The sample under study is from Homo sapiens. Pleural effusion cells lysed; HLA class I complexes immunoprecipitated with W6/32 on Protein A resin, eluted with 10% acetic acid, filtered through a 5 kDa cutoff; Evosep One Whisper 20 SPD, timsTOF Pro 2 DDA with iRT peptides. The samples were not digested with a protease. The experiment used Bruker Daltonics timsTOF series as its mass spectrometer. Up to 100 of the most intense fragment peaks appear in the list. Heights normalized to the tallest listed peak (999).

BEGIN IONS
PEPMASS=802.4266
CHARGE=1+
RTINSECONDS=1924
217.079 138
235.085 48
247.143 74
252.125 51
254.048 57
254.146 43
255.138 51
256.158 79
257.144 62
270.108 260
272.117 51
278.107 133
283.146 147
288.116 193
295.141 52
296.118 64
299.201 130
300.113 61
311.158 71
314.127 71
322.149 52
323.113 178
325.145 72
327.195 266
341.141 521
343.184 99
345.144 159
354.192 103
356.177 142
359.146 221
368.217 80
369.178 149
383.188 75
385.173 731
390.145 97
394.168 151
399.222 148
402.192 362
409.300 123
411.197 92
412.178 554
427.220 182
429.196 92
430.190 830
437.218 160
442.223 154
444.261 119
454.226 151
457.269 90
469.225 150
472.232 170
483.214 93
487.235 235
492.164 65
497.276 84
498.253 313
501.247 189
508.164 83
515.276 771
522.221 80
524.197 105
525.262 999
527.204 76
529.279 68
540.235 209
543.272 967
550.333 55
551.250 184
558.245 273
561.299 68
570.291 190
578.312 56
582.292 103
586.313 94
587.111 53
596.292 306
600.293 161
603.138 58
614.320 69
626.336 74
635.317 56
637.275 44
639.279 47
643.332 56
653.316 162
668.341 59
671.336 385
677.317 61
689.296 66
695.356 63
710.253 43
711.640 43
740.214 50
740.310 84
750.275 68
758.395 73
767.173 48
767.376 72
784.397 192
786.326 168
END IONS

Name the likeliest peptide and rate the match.
1. SEAAALAGL | probable

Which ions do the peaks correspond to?
217.079 (b2) | 256.158 (AAL internal) | 272.117 (EAA internal) | 288.116 (b3) | 327.195 (AAAL internal) | 341.141 (b4-H2O) | 359.146 (b4) | 402.192 (a5) | 412.178 (b5-H2O) | 430.190 (b5) | 515.276 (a6) | 525.262 (b6-H2O) | 543.272 (b6) | 586.313 (a7) | 596.292 (b7-H2O) | 614.320 (b7) | 643.332 (a8) | 653.316 (b8-H2O) | 671.336 (b8) | 784.397 (precursor-H2O)

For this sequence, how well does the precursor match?
We calculate m/z 802.4305, so the error is -4.9 ppm.

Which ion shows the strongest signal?
mz=525.262; ion=b6-H2O; description=the first 6 residues (SEAAAL), charge 1+ after loss of water

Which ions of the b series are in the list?
b2, b3, b4, b5, b6, b7 and b8.

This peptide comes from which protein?
ATP-dependent RNA helicase DHX58 (DHX58, Q96C10), residues 266 to 274.